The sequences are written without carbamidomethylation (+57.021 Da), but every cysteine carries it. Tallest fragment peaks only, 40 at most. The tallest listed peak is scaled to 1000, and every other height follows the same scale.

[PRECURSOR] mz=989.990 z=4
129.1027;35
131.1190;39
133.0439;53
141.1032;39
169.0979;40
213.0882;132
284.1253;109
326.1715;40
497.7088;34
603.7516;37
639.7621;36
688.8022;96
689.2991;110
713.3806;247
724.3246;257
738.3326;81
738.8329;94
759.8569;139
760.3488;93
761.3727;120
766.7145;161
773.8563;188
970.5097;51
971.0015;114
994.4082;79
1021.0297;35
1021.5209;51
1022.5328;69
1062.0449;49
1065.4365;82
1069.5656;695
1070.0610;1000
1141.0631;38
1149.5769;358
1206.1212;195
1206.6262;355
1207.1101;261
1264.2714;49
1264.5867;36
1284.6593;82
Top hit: APDAGGCLHADPDLGVLCPTGCQLQEALLQ[+0.9840]QERPIR 25% / APDAGGCLHADPDLGVLCPTGCQLQEALLQQ[+0.9840]ERPIR 25% / APDAGGCLHADPDLGVLCPTGCQLQ[+0.9840]EALLQQERPIR 20% / APDAGGCLHADPDLGVLCPTGCQ[+0.9840]LQEALLQQERPIR 20%
Species: Homo sapiens | Neutral mass: 3955.931 Da
Identified fragments under the best match:
1070.06 y18^2 M+1
1069.57 y18^2
1149.58 y19^2
1206.63 y20^2 M+1
724.32 b15^2
713.38 y18^3
1206.12 y20^2
773.86 b16^2
766.71 y19^3
213.09 int PD
284.13 b3
1065.44 b11
133.04 imm. C(cam)
970.51 y16^2
169.10 b2
326.17 int PDL
141.10 a2
1141.06 y19-NH3^2
1021.03 y17^2

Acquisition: This one is from Homo sapiens. Sample details: method: Q Exactive, LC-MS/MS. Proteolysis was carried out with trypsin. Method used for fragmentation: HCD.